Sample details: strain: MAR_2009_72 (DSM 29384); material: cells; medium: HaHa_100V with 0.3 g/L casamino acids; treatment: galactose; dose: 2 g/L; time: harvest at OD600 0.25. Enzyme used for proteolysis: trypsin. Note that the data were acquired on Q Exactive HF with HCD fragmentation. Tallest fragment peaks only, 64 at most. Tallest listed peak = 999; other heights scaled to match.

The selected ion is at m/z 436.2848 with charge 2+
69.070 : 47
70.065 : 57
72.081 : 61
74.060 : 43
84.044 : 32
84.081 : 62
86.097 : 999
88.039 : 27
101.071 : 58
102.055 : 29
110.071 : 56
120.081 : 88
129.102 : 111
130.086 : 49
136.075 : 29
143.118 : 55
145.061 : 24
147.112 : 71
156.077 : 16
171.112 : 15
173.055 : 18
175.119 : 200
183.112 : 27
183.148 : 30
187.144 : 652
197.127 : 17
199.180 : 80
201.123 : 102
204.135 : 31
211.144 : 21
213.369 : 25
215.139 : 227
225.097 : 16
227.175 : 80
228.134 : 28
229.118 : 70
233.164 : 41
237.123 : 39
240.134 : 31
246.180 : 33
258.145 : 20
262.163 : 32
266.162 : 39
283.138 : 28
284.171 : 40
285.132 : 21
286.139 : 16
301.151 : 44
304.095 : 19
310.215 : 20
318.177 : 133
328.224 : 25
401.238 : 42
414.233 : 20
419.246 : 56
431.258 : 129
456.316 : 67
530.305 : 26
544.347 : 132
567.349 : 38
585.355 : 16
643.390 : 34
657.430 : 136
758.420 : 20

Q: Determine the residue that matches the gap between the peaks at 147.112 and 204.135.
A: The residue matching the gap of 57.023 is glycine (G), residue mass 57.021.

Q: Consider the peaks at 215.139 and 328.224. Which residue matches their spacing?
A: The match is leucine or isoleucine (L/I): gap 113.085, residue mass 113.084.

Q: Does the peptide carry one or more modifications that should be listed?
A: None.

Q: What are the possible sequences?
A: TLILINGK - almost certain

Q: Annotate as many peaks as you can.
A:
y1+: 147.112
y2+: 204.135
y3+: 318.177
y4+: 431.258
y5+: 544.347
y6+: 657.430
b2+: 215.139
b3+: 328.224
y1-H2O+: 129.102
y1-NH3+: 130.086
y3-NH3+: 301.151
y4-NH3+: 414.233
b2-H2O+: 197.127
b3-H2O+: 310.215
a1+: 74.060
a2+: 187.144
internal-LI-CO: 199.180
internal-LI: 227.175
internal-IN: 228.134
immonium K-NH3: 84.081
immonium L/I: 86.097

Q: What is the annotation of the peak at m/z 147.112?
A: The peak at m/z 147.112 is y1+: the last residue (K), charge 1+.